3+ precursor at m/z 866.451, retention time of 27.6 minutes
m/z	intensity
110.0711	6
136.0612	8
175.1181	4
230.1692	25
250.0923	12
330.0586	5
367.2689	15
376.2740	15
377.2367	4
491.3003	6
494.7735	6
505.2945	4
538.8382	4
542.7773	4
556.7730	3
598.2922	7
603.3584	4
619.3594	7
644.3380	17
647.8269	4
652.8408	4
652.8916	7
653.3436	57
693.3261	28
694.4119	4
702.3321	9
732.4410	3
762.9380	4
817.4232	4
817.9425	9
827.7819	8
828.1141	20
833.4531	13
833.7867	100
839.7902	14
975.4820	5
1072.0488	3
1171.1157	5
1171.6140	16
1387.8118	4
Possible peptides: {"(+229.16)-FQGGNNAGHT(+79.97)VEVEDK(+229.16)K(+229.16)": "very strong"}
PTMs: a TMT 6/10/11-plex tag on the N-terminus, phosphorylation on T10, a TMT 6/10/11-plex tag on K16 and a TMT 6/10/11-plex tag on K17; Calculated monoisotopic mass: 2596.3255 Da; Share of listed intensity explained: 45%; Source protein: Adenylosuccinate synthetase (purA, Q97D87); Protein positions: 33-49; Residues the ladder does not order: G3-G8, V13-D15
Annotation: 110.0711: imm(H) | 230.1692: tag ion | 367.2689: y2²⁺ | 376.2740: y1 | 377.2367: b1 | 505.2945: b2 | 538.8382: y5²⁺ | 556.7730: b9²⁺ | 598.2922: b10-H3PO4²⁺ | 603.3584: y6²⁺ | 647.8269: b11-H3PO4²⁺ | 652.8916: y7²⁺ | 694.4119: y8-H3PO4²⁺ | 762.9380: y9-H3PO4²⁺ | 833.7867: prec-H3PO4³⁺ | 975.4820: b8 | 1387.8118: y8-H3PO4

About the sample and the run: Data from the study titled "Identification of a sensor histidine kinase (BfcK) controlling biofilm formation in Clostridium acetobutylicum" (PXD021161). The sample material stems from Clostridium acetobutylicum. Sample details: medium: P2 fermentation medium. The digesting enzyme was trypsin. The fragmentation method was HCD, and the measurements were made on Q Exactive.